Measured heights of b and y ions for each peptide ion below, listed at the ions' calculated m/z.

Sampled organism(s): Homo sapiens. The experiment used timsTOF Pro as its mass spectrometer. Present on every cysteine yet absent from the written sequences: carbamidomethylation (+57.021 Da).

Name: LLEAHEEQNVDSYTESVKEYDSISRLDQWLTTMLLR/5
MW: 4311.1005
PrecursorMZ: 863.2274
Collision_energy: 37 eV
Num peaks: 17
532.328 35 y4
532.754 100 b9 2+
564.314 17 b5
582.288 78 b10 2+
633.375 59 y5
639.802 65 b11 2+
683.318 98 b12 2+
734.423 55 y6
816.948 50 y13 2+
822.399 37 b7
847.507 76 y7
917.006 35 y15 2+
950.458 53 b8
1056.051 41 y17 2+
1064.501 25 b9
1120.573 58 y18 2+
1278.596 32 b11

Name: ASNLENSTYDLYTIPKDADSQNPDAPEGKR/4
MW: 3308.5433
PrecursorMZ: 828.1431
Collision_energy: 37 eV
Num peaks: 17
273.119 96 b3
360.235 91 y3
386.203 52 b4
435.227 58 y8 2+
515.246 95 b5
586.331 60 y5
599.794 68 y11 2+
657.368 72 y6
772.395 69 y7
862.914 100 y16 2+
869.448 77 y8
919.456 85 y17 2+
969.979 89 y18 2+
983.490 40 y9
1108.053 92 y20 2+
1111.549 27 y10
1165.567 48 y21 2+

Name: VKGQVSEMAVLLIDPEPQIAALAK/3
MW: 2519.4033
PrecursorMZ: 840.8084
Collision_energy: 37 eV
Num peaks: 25
402.271 66 y4
406.255 61 y8 2+
473.308 24 y5
515.273 42 b10 2+
519.303 91 y10 2+
571.816 56 b11 2+
576.817 52 y11 2+
586.392 24 y6
599.351 38 b6
628.358 100 b12 2+
728.394 43 b7
742.413 41 b14 2+
811.504 48 y8
930.471 26 b9
940.546 13 y9
1024.558 43 b19 2+
1029.540 34 b10
1037.599 29 y10
1142.624 54 b11
1152.138 43 b22 2+
1152.626 29 y11
1255.708 25 b12
1265.710 39 y12
1378.794 36 y13
1483.819 11 b14

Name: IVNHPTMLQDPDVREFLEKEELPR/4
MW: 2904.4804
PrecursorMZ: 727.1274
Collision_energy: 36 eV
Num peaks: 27
327.203 76 b3
385.256 66 y3
464.262 60 b4
514.298 71 y4
580.819 100 y9 2+
623.816 60 b11 2+
643.341 89 y5
662.362 50 b6
771.436 66 y6
772.925 79 y12 2+
793.403 75 b7
878.965 87 y14 2+
900.479 54 y7
906.487 7 b8
936.479 67 y15 2+
946.970 57 b16 2+
1000.508 84 y16 2+
1003.512 62 b17 2+
1034.545 40 b9
1057.050 46 y17 2+
1068.033 31 b18 2+
1122.570 57 y18 2+
1132.081 38 b19 2+
1149.572 47 b10
1173.094 75 y19 2+
1221.620 47 y20 2+
1246.625 68 b11

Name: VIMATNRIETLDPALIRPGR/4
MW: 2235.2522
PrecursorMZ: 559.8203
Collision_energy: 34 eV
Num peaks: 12
329.193 16 y3
356.235 28 y6 2+
391.753 37 y7 2+
440.280 100 y8 2+
485.294 32 y4
497.793 37 y9 2+
604.859 43 y11 2+
669.380 19 y12 2+
711.462 14 y6
725.922 34 y13 2+
879.552 11 y8
994.579 22 y9

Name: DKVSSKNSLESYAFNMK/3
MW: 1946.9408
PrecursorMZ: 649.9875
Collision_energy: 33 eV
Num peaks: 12
343.198 73 b3
387.186 59 y6 2+
392.196 56 y3
539.265 57 y4
610.302 56 y5
773.365 35 y6
803.383 100 y14 2+
852.917 28 y15 2+
860.397 25 y7
901.425 32 b16 2+
989.440 27 y8
1189.556 55 y10

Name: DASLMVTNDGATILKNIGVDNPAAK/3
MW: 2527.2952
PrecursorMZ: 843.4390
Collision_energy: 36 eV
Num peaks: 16
274.103 51 b3
387.187 49 b4
500.283 64 y5
518.228 57 b5
615.310 51 y6
617.296 29 b6
771.400 39 y8
848.965 75 y17 2+
947.414 33 b9
956.510 100 y19 2+
957.504 78 b19 2+
1006.045 71 y20 2+
1071.565 53 y21 2+
1128.107 54 y22 2+
1171.623 67 y23 2+
1239.706 46 y12

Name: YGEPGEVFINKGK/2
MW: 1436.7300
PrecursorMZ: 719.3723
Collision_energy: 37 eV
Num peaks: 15
332.229 89 y3
350.135 70 b3
446.272 63 y4
504.209 53 b5
559.356 100 y5
633.251 45 b6
706.425 62 y6
732.320 72 b7
805.493 48 y7
879.388 56 b8
934.536 67 y8
991.557 62 y9
992.472 18 b9
1088.610 76 y10
1274.674 39 y12

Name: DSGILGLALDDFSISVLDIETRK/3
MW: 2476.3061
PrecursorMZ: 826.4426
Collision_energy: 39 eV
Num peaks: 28
260.088 31 b3
373.172 34 b4
404.262 13 y3
486.256 35 b5
530.803 31 y9 2+
533.304 37 y4
543.277 13 b6
646.388 40 y5
656.361 20 b7
704.396 34 y12 2+
727.398 23 b8
761.415 28 y6
761.909 28 y13 2+
819.423 48 y14 2+
840.483 27 b9
874.499 32 y7
875.965 34 y15 2+
911.483 94 y16 2+
955.509 17 b10
968.025 27 y17 2+
973.568 19 y8
996.536 100 y18 2+
1053.078 38 y19 2+
1060.600 31 y9
1109.620 28 y20 2+
1173.684 15 y10
1260.716 25 y11
1304.637 47 b13

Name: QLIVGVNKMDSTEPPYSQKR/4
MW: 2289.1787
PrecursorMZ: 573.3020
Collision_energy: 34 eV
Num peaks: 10
355.234 24 b3
389.714 64 y6 2+
431.272 49 y3
438.240 100 y7 2+
518.305 74 y4
654.315 48 y11 2+
681.368 37 y5
778.421 36 y6
783.883 55 y13 2+
875.473 18 y7

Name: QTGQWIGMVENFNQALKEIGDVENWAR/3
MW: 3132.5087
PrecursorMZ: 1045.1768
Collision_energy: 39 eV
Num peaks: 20
287.135 85 b3
415.194 50 b4
546.278 55 y4
675.321 53 y5
714.357 57 b6
902.419 63 b8
946.438 33 y8
973.483 100 b17 2+
1001.487 46 b9
1038.004 50 b18 2+
1059.522 48 y9
1067.022 48 y18 2+
1130.530 51 b10
1180.571 44 b21 2+
1182.076 65 y20 2+
1210.587 53 y21 2+
1267.129 36 y22 2+
1360.168 65 y23 2+
1480.206 70 b26 2+
1500.781 8 y13

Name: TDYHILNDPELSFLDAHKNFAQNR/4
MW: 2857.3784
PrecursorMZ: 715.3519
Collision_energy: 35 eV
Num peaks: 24
486.725 70 b8 2+
488.258 46 y4
507.765 74 y8 2+
517.204 63 b4
543.284 75 y9 2+
599.772 76 b10 2+
600.797 100 y10 2+
630.288 38 b5
635.326 52 y5
657.339 89 y11 2+
730.873 70 y12 2+
743.372 23 b6
749.369 25 y6
774.389 86 y13 2+
830.931 43 y14 2+
857.415 7 b7
877.464 66 y7
895.453 80 y15 2+
943.979 43 y16 2+
972.442 21 b8
1014.523 35 y8
1085.560 54 y9
1198.537 50 b10
1200.587 22 y10

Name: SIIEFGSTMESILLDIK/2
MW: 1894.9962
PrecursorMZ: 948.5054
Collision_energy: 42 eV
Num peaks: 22
314.207 79 b3
375.224 69 y3
443.250 68 b4
488.308 42 y4
590.318 37 b5
601.392 98 y5
647.340 44 b6
714.476 56 y6
734.372 77 b7
801.508 99 y7
835.420 21 b8
930.551 49 y8
966.460 43 b9
1061.591 35 y9
1095.503 38 b10
1162.639 44 y10
1182.535 35 b11
1249.671 57 y11
1306.692 52 y12
1453.761 100 y13
1582.803 35 y14
1636.814 17 b15